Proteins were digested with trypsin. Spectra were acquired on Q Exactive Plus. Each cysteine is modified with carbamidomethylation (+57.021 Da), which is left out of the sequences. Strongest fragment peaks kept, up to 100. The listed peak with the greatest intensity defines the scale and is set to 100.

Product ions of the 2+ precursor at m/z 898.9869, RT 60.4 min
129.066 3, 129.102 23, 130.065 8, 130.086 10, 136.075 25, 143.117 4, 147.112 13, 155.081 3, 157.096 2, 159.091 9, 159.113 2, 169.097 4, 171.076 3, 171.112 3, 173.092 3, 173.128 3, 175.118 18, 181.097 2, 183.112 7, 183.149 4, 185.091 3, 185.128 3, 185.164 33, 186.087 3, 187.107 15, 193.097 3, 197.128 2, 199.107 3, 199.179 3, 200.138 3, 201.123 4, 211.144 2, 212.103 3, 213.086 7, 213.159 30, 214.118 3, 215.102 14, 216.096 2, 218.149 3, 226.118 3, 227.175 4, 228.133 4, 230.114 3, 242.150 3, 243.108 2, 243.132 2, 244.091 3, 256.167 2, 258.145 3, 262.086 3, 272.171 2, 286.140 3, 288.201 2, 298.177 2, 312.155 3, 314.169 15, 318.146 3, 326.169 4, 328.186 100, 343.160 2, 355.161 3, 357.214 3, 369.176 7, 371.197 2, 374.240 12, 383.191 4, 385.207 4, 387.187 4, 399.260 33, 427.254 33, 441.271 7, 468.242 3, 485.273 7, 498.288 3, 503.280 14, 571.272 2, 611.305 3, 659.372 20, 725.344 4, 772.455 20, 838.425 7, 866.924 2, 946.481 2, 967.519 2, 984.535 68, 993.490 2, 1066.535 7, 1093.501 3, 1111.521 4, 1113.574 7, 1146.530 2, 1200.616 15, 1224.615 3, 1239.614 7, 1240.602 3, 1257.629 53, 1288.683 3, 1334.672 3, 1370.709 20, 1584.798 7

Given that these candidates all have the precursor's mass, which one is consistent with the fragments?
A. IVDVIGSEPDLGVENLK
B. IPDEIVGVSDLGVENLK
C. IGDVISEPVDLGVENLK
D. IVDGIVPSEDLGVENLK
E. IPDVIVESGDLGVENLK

Result: A, IVDVIGSEPDLGVENLK. For the b and y ions, the match counts are 14 for A, 7 for B, 9 for C, 11 for D and 7 for E.

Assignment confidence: very high
Explained peaks: b(3) (328.186), y(9) (984.535), y(12) (1257.629), b(4) (427.254), a(4) (399.260), a(2) (185.164), b(2) (213.159), y(1)-H2O (129.102), y(7) (772.455), y(13) (1370.709), y(6) (659.372), y(11) (1200.616), VDV internal (314.169), VD-CO internal (187.107), y(4) (503.280), VD internal (215.102), y(1) (147.112), y(3) (374.240), y(1)-NH3 (130.086), y(15) (1584.798), y(10) (1113.574), y(12)-H2O (1239.614), y(4)-H2O (485.273), PD internal (213.086), DVIG internal (385.207), PDL internal (326.169), IGSE internal (387.187), NL internal (228.133), IG-CO internal (143.117), PDLG internal (383.191), IG internal (171.112), EN internal (244.091), NL-CO internal (200.138), IGS internal (258.145), y(3)-NH3 (357.214), y(12)-NH3 (1240.602), PDLGVE internal (611.305), DLG internal (286.140), PD-CO internal (185.091), GV internal (157.096), EN-CO internal (216.096), VEN internal (343.160), y(9)-NH3 (967.519)